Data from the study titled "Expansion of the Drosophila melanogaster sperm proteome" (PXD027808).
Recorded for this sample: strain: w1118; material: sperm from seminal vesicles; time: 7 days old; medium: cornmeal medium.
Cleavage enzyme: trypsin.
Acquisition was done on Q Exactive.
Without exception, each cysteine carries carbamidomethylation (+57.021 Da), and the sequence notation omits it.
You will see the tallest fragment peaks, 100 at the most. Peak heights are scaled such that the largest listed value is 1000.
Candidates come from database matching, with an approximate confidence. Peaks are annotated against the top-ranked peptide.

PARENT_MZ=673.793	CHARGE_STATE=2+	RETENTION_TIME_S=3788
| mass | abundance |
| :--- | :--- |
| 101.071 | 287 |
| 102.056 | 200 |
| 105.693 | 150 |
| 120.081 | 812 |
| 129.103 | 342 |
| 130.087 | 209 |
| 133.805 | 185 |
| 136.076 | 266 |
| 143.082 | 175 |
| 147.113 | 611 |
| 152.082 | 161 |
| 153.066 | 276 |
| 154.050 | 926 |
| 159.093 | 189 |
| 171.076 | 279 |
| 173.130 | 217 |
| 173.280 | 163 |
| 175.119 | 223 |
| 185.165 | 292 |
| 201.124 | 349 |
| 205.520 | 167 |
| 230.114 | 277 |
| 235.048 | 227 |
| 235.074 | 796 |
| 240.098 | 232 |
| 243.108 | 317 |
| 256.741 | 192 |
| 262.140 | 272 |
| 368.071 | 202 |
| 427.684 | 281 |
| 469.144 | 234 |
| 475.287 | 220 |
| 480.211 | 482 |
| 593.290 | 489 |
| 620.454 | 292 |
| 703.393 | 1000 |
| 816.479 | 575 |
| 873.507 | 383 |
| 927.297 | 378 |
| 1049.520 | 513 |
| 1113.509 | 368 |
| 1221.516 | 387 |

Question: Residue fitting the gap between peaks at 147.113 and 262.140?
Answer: Difference 115.027, in line with aspartate (D) (residue mass 115.027).

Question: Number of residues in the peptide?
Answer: Its length is 11 residues.

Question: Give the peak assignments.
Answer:
- 129.103: y1-H2O
- 130.087: y1-NH3
- 147.113: y1
- 159.093: imm W
- 171.076: b2-CH4SO
- 235.074: b2
- 262.140: y2
- 469.144: b4
- 480.211: y4
- 593.290: y5

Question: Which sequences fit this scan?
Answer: SM(+15.99)SM(+15.99)WVISMDK
ID confidence: confident
Alternatives: none

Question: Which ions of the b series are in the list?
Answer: b2 and b4.

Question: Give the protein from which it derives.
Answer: Dynein heavy chain at 16F (Dhc16F, Q9VWZ3), residues 2815 to 2825.